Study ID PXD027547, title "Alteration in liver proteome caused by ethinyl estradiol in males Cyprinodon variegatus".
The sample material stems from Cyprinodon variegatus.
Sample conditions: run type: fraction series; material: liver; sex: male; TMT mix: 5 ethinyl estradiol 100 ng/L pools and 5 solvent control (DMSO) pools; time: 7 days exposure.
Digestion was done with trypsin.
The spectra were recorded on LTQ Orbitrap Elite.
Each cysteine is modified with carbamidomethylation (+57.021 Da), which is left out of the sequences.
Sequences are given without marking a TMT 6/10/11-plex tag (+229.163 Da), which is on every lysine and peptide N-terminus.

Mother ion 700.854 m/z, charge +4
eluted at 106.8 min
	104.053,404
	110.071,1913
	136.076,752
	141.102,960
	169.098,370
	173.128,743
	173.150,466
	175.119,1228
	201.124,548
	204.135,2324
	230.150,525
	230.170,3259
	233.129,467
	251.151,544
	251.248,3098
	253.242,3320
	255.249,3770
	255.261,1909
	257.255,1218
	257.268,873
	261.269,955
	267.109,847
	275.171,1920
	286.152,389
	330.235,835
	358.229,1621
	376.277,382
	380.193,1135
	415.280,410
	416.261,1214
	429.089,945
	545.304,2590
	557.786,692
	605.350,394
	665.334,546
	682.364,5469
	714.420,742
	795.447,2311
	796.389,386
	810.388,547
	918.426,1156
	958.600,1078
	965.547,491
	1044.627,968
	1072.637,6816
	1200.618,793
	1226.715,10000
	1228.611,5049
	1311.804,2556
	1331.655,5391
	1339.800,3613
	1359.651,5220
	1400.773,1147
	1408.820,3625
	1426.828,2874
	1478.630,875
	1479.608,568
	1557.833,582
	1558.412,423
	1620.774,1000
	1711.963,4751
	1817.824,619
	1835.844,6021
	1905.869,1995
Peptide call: QPSVSDRDNMPYTDAVIHEIQR (confidence 99%)
PTMs: only the fixed ones
Molecular formula: C116[13C]4H191N34[15N]O40S
Monoisotopic mass: 2799.3813 Da
Explained intensity: 41%
Neutral mass: 2799.387 Da
What each peak is: y1 +R at 175.12, y3 +IQ at 416.26, y4 +E at 545.30, y5 +H at 682.36, y6 +I at 795.45, y8 +AV at 965.55, b1 +Q at 358.23, b8^2 at 557.79, b9 +N at 1228.61, b10 +M at 1359.65, b12^2 +PY at 810.39, b14 +TD at 1835.84, b14^2 at 918.43, y2-NH3 at 286.15, y5-NH3 at 665.33, b14-H2O at 1817.82, a1 at 330.24, a9 at 1200.62, a10 at 1331.66, internal-IHE at 380.19, imm. M at 104.05, imm. H at 110.07, imm. Y at 136.08, tag ion at 230.17